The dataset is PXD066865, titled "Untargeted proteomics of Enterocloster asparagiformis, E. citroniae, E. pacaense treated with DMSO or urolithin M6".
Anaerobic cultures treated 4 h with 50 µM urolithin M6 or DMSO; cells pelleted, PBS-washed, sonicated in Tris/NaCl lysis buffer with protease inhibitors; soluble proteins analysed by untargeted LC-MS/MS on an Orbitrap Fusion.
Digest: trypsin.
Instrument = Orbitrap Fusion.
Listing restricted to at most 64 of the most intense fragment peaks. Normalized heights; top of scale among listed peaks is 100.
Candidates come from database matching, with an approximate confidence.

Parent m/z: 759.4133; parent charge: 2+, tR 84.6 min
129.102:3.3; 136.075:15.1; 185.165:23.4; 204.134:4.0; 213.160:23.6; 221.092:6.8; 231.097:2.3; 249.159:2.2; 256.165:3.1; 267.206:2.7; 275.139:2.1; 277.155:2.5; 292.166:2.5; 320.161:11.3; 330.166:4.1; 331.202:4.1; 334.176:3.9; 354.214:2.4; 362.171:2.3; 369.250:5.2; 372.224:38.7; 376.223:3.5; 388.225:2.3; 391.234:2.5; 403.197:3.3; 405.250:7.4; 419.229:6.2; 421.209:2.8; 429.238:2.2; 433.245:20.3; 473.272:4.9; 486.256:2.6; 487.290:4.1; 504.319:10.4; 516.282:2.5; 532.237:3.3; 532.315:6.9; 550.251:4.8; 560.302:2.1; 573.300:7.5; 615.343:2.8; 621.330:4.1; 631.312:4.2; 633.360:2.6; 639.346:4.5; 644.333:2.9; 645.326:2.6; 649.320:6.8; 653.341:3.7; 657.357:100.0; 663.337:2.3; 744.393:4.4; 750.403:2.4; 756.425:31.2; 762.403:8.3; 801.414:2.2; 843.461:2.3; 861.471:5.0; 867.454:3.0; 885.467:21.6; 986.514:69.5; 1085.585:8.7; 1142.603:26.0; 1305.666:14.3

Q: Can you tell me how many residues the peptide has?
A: The peptide is 15 residues long.

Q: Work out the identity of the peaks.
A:
* 657.36 = y7
* 986.51 = y10
* 372.22 = y4
* 756.43 = y8
* 1142.60 = y12
* 213.16 = b2
* 185.17 = a2
* 885.47 = y9
* 433.25 = b4
* 136.08 = imm(Y)
* 1305.67 = y13
* 320.16 = internal YGV
* 504.32 = a5
* 1085.59 = y11
* 762.40 = b7
* 405.25 = a4
* 532.32 = b5
* 221.09 = internal YG
* 861.47 = b8
* 473.27 = y5
* 639.35 = y7-H2O
* 744.39 = b7-H2O
* 330.17 = internal VTE
* 204.13 = y2
* 334.18 = internal LYG
* 653.34 = y13++
* 376.22 = b3
* 129.10 = y1-H2O
* 867.45 = y9-H2O
* 644.33 = y13-H2O++
* 421.21 = internal YGVT
* 633.36 = b6
* 277.16 = internal LY
* 750.40 = precursor-H2O++
* 354.21 = y4-H2O
* 231.10 = internal TE
* 843.46 = b8-H2O
* 429.24 = internal VTEV
* 249.16 = internal LY-CO
* 560.30 = y6

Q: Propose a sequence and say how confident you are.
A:
1. VLYGVTEVPSTPAGK (almost certain)

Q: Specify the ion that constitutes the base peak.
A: m/z 657.357 is assigned as y7, that is, the last 7 residues (PSTPAGK), charge 1+.

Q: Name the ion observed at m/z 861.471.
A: The peak at m/z 861.471 is assigned to b8, which represents the first 8 residues (VLYGVTEV), charge 1+.

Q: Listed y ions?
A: y2, y4, y5, y6, y7, y8, y9, y10, y11, y12 and y13.

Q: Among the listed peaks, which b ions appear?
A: b2, b3, b4, b5, b6, b7 and b8.